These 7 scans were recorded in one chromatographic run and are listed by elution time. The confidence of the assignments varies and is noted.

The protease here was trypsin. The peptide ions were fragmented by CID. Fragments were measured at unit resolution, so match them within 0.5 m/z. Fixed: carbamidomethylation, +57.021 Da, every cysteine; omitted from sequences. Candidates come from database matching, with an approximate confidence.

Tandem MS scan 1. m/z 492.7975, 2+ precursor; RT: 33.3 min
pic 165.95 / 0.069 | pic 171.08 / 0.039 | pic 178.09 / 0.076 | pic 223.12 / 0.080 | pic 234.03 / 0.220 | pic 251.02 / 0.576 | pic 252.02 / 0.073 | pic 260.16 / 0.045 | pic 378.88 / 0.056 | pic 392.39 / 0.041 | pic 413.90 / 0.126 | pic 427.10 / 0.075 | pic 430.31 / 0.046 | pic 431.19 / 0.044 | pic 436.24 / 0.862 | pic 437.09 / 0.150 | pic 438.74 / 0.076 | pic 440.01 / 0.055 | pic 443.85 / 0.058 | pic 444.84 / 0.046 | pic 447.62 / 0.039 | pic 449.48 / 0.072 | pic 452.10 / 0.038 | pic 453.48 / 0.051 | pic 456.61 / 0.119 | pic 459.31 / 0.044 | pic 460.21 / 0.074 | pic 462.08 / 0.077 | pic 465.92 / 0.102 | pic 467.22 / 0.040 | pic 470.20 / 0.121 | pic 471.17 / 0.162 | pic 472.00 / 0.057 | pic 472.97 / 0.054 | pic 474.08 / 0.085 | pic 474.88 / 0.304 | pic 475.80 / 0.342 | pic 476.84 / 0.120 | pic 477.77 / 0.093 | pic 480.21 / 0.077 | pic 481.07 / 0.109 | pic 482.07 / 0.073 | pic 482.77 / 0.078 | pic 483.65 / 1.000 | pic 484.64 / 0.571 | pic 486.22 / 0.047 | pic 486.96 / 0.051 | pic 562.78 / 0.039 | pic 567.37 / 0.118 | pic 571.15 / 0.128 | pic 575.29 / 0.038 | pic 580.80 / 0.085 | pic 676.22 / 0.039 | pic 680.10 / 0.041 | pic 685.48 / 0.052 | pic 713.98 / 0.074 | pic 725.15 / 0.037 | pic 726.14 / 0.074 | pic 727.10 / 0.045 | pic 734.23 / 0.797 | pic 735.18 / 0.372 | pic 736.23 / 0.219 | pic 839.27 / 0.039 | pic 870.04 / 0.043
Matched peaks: 251.02 is b2, 260.16 is y2, 413.90 is b3, 436.24 is y7++, 452.10 is y4-H2O, 470.20 is y4, 483.65 is parent-H2O++, 571.15 is y5, 725.15 is b6, 734.23 is y6, 735.18 is y6 M+1
Rank 1: IHYTPLLK, 70%
Observed mass: 983.580 Da

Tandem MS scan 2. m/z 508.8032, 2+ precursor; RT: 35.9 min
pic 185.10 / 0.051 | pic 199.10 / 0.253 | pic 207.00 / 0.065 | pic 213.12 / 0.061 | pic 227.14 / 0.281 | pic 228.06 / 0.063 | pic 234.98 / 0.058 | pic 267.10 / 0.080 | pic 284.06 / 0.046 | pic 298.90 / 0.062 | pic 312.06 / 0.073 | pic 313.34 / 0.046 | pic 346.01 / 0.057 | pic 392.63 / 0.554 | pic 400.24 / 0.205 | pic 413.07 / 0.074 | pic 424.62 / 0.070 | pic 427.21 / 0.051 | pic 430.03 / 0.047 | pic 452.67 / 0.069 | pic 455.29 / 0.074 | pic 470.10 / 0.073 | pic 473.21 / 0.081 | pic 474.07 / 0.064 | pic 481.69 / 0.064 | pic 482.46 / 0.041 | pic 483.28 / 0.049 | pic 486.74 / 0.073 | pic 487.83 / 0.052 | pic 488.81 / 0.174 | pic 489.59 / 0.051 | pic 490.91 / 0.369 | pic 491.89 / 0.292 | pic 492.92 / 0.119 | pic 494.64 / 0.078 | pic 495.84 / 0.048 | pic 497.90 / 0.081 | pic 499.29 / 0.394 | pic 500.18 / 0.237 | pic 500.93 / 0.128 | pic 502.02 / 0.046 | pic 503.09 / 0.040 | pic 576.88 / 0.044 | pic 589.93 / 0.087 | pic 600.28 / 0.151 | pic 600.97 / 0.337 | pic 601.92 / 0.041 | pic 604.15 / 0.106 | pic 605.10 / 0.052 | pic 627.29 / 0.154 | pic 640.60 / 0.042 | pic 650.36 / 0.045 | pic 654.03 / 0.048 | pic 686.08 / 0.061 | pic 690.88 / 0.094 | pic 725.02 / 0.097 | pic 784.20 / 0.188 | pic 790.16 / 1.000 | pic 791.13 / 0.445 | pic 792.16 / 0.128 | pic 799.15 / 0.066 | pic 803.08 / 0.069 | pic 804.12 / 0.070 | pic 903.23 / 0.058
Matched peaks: 199.10 is a2, 227.14 is b2, 284.06 is b3, 346.01 is y3-NH3, 413.07 is b4, 490.91 is y4, 604.15 is y5, 605.10 is y5 M+1, 790.16 is y7, 791.13 is y7 M+1, 903.23 is y8
Rank 1: LLGELKTDK, 55%
Observed mass: 1015.592 Da

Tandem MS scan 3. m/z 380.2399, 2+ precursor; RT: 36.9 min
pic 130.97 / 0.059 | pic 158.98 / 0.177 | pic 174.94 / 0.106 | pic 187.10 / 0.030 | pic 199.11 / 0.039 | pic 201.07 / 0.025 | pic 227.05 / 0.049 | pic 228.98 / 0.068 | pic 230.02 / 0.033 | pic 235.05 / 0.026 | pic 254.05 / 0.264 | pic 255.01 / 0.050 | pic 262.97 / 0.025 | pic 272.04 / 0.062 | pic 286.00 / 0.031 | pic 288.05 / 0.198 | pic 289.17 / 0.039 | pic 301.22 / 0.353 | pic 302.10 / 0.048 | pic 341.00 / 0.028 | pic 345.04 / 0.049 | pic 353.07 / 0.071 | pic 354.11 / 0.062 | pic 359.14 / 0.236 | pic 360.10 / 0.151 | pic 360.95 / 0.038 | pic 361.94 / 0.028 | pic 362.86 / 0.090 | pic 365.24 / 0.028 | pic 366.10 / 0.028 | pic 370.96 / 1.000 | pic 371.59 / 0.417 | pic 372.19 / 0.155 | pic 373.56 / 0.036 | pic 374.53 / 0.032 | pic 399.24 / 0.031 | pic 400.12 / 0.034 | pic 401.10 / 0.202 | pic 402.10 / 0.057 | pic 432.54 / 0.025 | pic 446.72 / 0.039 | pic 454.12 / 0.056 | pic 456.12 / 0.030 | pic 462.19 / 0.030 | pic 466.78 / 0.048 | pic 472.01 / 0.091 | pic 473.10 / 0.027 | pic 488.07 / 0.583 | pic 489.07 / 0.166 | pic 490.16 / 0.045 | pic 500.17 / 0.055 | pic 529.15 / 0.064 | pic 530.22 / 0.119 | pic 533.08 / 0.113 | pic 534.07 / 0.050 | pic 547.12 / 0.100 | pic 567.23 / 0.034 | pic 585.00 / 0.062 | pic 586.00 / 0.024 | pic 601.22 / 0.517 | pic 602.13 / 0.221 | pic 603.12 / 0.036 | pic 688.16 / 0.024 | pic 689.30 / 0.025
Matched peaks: 130.97 is a2, 158.98 is b2, 174.94 is y1, 254.05 is b3-H2O, 272.04 is b3, 288.05 is y2, 301.22 is y5++, 341.00 is b4-H2O, 359.14 is b4, 370.96 is parent-H2O++, 401.10 is y3, 402.10 is y3 M+1, 454.12 is b5-H2O, 472.01 is b5, 473.10 is b5 M+1, 488.07 is y4, 489.07 is y4 M+1, 567.23 is b6-H2O, 601.22 is y5, 602.13 is y5 M+1
Rank 1: ASLSLIR, 85%
Modifications: none
Matched intensity: 63%
Observed mass: 758.465 Da
Residues the ladder does not order: A1-S2

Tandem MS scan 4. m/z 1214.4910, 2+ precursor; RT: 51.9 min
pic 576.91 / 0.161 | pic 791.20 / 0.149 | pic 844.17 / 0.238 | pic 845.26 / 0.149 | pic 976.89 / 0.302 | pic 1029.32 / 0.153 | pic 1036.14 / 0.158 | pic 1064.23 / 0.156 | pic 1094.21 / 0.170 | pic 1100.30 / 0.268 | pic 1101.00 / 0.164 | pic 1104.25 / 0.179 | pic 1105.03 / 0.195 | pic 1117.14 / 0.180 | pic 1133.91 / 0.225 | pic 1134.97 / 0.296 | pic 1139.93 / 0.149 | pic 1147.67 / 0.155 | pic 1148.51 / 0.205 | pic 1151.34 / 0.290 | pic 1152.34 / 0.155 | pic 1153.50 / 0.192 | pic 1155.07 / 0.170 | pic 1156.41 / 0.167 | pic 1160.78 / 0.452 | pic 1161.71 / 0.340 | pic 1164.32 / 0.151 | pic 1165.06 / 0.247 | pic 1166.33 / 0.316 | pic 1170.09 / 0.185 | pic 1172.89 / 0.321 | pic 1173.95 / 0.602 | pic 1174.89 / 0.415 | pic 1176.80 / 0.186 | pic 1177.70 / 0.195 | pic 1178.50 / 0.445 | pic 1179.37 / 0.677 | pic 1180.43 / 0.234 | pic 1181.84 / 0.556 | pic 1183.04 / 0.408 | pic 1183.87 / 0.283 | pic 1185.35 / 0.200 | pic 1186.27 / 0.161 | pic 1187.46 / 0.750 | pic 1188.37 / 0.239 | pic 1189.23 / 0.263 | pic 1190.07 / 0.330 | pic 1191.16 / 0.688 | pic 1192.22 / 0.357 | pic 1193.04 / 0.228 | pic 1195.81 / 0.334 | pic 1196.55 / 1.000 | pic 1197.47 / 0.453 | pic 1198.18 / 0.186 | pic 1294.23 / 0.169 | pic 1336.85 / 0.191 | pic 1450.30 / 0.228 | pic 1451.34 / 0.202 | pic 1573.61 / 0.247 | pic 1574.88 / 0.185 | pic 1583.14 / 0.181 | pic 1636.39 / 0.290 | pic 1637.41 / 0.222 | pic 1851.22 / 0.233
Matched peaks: 1036.14 is a8, 1064.23 is b8, 1117.14 is b9-H2O, 1179.37 is y11, 1180.43 is y11 M+1, 1636.39 is b13, 1637.41 is b13 M+1
Rank 1: HDYNM[Oxidation]LCNANMQQGQQNSAST, 25%; else HDYNMLCNANM[Oxidation]QQGQQNSAST, 5%
Observed mass: 2426.967 Da

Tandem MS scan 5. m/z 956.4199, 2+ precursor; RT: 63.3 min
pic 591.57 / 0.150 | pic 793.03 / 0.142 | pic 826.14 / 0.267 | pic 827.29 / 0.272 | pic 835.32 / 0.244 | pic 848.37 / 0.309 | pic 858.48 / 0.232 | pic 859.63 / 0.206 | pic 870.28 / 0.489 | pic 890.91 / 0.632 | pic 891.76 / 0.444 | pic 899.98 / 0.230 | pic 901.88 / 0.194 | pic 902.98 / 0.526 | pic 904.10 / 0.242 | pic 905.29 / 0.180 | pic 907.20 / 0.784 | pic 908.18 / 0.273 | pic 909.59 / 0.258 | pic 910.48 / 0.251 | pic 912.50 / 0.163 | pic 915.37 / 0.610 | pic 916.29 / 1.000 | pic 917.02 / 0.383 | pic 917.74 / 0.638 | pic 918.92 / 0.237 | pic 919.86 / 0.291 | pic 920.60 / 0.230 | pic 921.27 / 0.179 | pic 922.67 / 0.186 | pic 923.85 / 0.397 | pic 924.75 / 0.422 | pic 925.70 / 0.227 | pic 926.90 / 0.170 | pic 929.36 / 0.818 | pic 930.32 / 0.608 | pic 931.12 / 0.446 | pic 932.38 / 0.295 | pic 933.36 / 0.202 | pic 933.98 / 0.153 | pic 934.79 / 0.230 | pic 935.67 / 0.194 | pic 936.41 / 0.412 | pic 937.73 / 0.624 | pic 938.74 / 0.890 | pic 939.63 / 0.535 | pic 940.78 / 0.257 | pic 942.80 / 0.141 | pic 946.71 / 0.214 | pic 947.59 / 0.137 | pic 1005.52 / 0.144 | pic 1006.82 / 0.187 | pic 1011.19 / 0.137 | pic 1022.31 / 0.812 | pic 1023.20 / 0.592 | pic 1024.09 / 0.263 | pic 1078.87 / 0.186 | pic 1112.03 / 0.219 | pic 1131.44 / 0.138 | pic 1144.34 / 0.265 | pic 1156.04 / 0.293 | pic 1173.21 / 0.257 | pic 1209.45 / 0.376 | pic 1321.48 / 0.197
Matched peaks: none
Rank 1: M[Oxidation]EEGEFYAIETFGSTGK, 40%
Observed mass: 1910.825 Da

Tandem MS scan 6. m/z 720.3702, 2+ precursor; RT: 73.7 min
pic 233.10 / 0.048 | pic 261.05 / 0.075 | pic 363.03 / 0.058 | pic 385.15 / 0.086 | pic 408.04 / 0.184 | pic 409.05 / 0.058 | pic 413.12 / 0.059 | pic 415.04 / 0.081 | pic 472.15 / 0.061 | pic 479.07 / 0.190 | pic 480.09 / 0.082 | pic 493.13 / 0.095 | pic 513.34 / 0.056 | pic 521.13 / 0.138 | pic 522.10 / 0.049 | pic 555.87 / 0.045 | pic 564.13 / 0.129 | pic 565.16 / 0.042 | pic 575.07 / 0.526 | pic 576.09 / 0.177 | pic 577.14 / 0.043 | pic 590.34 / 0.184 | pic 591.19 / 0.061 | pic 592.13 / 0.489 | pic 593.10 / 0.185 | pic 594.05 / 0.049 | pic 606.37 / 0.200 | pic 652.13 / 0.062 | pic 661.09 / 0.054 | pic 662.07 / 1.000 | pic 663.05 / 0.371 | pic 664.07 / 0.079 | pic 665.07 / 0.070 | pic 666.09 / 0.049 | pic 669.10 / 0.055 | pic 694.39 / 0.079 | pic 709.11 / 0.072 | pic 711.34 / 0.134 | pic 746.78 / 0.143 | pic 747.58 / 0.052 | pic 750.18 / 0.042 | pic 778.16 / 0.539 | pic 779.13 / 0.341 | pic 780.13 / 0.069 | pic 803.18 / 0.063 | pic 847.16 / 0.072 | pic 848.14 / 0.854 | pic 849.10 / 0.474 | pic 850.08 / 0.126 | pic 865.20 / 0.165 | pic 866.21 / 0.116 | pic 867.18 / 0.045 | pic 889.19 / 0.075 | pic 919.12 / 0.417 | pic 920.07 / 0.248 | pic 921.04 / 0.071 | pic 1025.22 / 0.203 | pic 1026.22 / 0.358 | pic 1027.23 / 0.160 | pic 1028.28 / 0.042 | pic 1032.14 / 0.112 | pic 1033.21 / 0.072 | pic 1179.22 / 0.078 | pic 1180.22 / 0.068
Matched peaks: 261.05 is b2, 363.03 is y3, 408.04 is b3, 409.05 is b3 M+1, 493.13 is a4, 521.13 is b4, 522.10 is b4 M+1, 564.13 is a5, 575.07 is y5, 576.09 is y5 M+1, 590.34 is y10++, 592.13 is b5, 593.10 is b5 M+1, 662.07 is y6, 663.05 is y6 M+1, 711.34 is parent-H2O++, 750.18 is a6, 778.16 is b6, 779.13 is b6 M+1, 847.16 is b7-H2O, 848.14 is y7, 849.10 is y7 M+1, 865.20 is b7, 866.21 is b7 M+1, 919.12 is y8, 920.07 is y8 M+1
Rank 1: IFFIAWSPDTSR, 95%
Modifications: none
Matched intensity: 68%
Observed mass: 1438.726 Da
Residues the ladder does not order: I1-F2, P8-D9, T10-R12

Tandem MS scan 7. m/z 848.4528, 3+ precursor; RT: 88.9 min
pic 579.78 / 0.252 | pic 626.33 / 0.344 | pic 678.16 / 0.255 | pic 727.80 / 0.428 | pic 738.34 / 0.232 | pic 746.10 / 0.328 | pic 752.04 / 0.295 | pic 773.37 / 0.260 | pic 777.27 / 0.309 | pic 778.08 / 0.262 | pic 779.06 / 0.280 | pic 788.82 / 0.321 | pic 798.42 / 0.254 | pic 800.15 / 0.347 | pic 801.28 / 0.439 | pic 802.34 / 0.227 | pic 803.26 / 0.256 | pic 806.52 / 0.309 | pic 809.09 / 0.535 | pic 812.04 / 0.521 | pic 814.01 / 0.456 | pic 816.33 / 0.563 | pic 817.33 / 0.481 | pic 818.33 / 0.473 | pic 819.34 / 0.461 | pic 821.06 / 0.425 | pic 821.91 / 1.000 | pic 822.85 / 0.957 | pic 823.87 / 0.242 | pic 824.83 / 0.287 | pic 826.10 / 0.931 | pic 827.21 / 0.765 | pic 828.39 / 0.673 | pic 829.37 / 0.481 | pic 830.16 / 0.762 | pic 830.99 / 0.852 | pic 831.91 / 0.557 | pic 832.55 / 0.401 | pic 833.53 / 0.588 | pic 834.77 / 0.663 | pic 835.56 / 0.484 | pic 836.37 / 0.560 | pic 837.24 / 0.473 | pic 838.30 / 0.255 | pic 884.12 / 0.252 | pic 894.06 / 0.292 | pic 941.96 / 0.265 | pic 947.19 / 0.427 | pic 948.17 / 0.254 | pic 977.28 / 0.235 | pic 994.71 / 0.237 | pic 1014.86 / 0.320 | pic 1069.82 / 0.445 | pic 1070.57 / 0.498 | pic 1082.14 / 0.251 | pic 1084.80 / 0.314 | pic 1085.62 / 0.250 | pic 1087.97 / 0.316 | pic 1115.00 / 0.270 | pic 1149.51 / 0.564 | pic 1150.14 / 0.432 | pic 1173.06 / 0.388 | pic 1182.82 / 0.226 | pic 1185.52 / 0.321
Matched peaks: 678.16 is y6, 777.27 is y7, 884.12 is b19++, 894.06 is y18++, 1149.51 is b24++, 1185.52 is b25++
Rank 1: ASIGPETTALIM[Oxidation]GAGPIGLVTM[Oxidation]LAAR, 90%
Modifications: oxidation on M12 and oxidation on M22
Matched intensity: 7%
Observed mass: 2542.337 Da
Residues the ladder does not order: A1-T8, A9-L19, T21-A24